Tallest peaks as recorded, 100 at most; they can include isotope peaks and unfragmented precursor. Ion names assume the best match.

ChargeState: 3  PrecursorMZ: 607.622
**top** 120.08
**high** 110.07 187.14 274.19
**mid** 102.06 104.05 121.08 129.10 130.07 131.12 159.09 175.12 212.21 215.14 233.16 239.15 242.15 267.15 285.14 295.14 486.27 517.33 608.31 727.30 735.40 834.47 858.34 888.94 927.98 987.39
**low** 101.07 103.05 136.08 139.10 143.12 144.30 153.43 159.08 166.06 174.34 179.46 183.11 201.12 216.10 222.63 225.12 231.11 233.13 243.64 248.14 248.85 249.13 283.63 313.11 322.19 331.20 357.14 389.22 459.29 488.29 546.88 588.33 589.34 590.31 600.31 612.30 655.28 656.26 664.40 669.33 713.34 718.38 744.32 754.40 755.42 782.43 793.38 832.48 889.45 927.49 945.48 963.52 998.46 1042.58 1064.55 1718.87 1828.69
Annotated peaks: 459.29 [y4]; 588.33 [y5 +E]; 735.40 [y6 +F]; 834.47 [y7 +V]; 963.52 [y8 +E]; 656.26 [b6]; 727.30 [b7 +A]; 858.34 [b8 +M]; 987.39 [b9 +E]; 129.10 [y1-H2O]; 718.38 [y6-NH3]; 102.06 [a1]; 101.07 [Q immonium]; 104.05 [M immonium]; 120.08 [F immonium]; 121.08 [F immonium M+1]
Possible identities:
#1 ERTGN[-17.0265]DAMEVFEQALK: 0.35
#2 none of these: 0.65

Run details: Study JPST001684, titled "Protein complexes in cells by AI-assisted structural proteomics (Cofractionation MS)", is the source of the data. Species of origin: Bacillus subtilis subsp. subtilis str. 168. The sample: strain: 168. The proteins were cleaved with trypsin. These spectra were measured on Q Exactive.